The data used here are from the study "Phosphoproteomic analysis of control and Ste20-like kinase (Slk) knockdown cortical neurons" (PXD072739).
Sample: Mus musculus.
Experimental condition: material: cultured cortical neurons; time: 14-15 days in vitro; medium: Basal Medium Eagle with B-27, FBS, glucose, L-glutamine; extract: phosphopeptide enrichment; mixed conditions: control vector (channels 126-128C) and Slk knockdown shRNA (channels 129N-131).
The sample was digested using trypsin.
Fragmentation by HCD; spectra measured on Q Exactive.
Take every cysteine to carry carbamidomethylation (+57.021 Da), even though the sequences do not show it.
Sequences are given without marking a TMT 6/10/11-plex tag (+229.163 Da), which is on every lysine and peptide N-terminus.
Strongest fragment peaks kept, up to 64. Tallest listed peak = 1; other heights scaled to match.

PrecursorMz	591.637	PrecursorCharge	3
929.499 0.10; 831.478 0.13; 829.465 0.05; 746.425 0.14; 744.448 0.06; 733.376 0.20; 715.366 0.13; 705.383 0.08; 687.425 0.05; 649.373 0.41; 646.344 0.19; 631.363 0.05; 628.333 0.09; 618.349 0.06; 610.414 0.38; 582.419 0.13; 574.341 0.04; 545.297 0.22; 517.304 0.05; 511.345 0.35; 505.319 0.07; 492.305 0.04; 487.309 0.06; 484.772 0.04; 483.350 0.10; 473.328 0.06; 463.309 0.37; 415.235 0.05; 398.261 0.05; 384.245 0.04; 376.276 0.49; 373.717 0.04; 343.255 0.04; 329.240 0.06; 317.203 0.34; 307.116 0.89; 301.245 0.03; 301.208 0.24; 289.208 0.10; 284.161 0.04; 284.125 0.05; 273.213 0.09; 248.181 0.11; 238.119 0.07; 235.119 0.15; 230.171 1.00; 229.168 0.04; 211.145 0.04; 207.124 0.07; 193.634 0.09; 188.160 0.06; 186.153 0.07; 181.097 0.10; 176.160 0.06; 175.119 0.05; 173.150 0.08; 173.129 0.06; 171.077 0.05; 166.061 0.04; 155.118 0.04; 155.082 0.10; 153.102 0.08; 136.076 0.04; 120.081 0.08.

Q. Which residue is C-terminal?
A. Lysine, symbol K.

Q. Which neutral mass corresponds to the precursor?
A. Neutral mass = 3 × (m/z − 1.00728) = 1771.889 Da.

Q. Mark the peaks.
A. 376.28 is y1+ +K, 463.31 is y2+ +S, 649.37 is y4+ +GE, 746.43 is y5+ +P, 373.72 is y5++, 317.20 is b1+ +S, 545.30 is b3+ +PM, 646.34 is b4+ +T, 733.38 is b5+ +S, 574.34 is y3-H2O+, 631.36 is y4-H2O+, 829.47 is y6-H3PO4+, 415.24 is y6-H3PO4++, 628.33 is b4-H2O+, 715.37 is b5-H2O+, 929.50 is b7-H3PO4+, 289.21 is a1+, 517.30 is a3+, 618.35 is a4+, 705.38 is a5+, 284.13 is int PGE, 230.17 is tag ion

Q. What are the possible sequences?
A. {"SPMTSLT[+79.9663]PGESK": "high, 99%"}

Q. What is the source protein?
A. Synaptotagmin-11 (Syt11, Q9R0N3), residues 133 to 144.

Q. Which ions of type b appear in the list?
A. b1, b3, b4 and b5.

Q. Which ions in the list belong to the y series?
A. y1, y2, y4 and y5.